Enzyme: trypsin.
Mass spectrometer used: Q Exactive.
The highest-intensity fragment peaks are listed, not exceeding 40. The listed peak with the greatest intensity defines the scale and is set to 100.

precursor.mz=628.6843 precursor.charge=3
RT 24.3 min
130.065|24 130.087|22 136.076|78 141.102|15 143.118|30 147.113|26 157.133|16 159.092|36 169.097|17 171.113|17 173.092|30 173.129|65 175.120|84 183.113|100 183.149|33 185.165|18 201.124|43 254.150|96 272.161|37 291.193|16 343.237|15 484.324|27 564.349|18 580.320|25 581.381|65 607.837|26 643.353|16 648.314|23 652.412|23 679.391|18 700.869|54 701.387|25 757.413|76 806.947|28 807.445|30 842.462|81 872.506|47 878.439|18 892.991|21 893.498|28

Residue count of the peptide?
Residue count: 18.

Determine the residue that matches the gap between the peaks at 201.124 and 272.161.
The step is 71.037; alanine (A) has residue mass 71.037 and matches it.

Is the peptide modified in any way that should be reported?
No, none.

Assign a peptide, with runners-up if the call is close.
* VTAVLADRADGYAPPLVR | 99%

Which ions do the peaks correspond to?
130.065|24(?) 130.087|22(?) 136.076|78(Imm-Y) 141.102|15(internal AP-CO) 143.118|30(internal AV-CO) 147.113|26(?) 157.133|16(?) 159.092|36(?) 169.097|17(internal AP) 171.113|17(internal AV) 173.092|30(internal TA) 173.129|65(a2) 175.120|84(y1) 183.113|100(b2-H2O) 183.149|33(?) 185.165|18(?) 201.124|43(b2) 254.150|96(b3-H2O) 272.161|37(b3) 291.193|16(y5^2) 343.237|15(?) 484.324|27(y4) 564.349|18(y5-NH3) 580.320|25(?) 581.381|65(y5) 607.837|26(y11^2) 643.353|16(?) 648.314|23(?) 652.412|23(y6) 679.391|18(?) 700.869|54(b14^2) 701.387|25(?) 757.413|76(y14^2) 806.947|28(y15^2) 807.445|30(y15^2 13C) 842.462|81(y16^2) 872.506|47(y8) 878.439|18(?) 892.991|21(y17^2) 893.498|28(y17^2 13C)